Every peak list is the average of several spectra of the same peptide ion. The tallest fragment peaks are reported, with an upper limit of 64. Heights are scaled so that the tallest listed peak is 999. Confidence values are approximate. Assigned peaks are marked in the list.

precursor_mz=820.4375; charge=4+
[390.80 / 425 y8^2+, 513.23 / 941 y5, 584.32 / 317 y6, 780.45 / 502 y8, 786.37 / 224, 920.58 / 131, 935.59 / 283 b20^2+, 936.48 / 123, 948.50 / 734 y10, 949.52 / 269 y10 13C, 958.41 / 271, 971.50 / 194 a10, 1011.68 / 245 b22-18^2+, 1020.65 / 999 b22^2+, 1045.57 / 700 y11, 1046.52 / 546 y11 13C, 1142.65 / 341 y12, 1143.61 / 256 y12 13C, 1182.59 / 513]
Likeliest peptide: AQALSQGQSQAPSPPHAAAALGPPPPAPVAPPATK [highly likely]
Formula: C146H232N42O44
Residues whose order the peaks leave open: A1-A20, L21-G22, P26-A27, P28-V29, P31-K35

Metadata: Sample origin: Zea mays. The method of fragmentation was HCD. MS2 resolution: low (0.5 m/z tolerance).